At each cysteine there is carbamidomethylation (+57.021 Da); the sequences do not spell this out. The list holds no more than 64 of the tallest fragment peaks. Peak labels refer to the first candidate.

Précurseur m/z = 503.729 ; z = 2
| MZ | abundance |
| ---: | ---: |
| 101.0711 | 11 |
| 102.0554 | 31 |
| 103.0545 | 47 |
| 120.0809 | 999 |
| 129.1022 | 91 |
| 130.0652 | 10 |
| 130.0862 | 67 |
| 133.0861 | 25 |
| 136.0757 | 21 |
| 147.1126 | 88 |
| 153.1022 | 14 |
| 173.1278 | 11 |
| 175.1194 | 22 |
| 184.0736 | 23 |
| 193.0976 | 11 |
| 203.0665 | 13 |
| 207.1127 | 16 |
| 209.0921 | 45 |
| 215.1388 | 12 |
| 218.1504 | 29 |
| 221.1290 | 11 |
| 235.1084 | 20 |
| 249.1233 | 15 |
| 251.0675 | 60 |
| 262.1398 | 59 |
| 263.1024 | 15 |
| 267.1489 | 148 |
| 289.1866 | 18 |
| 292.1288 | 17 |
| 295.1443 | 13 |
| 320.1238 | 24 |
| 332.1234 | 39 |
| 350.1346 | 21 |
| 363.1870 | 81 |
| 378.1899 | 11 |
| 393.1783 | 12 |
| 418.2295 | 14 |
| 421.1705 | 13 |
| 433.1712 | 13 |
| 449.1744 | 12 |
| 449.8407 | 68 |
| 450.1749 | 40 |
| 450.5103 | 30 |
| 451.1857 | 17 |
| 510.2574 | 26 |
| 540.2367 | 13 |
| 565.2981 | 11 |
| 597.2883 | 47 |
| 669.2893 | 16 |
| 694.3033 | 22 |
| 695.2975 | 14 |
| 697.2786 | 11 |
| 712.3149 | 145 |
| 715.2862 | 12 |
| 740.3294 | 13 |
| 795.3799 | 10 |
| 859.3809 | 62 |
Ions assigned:
y1 +K	147.11
y2 +D	262.14
y3 +T	363.19
y4 +F	510.26
y5 +S	597.29
y6 +D	712.31
y7 +F	859.38
b2 +FF	295.14
y1-H2O	129.10
y1-NH3	130.09
y6-H2O	694.30
a2	267.15
internal DS	203.07
internal SF-CO	207.11
internal FT-CO	221.13
internal SF	235.11
internal FT	249.12
internal FD	263.10
internal FDS-H2O	332.12
internal FDS	350.13
internal DSFT	451.19
Imm-F	120.08
Best match: FFDSFTDK [99%]
Matched intensity: 73%
Bond coverage: 7 of 7
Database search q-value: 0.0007
Precursor neutral mass: 1005.443 Da

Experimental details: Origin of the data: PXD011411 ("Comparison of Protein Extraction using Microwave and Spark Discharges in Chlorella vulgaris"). Taxon: Chlorella vulgaris. Sample conditions: material: whole cells; treatment: spark discharge; extract: pellet; time: directly processed. Protein cleavage by trypsin. How were the spectra acquired? On Q Exactive, using HCD.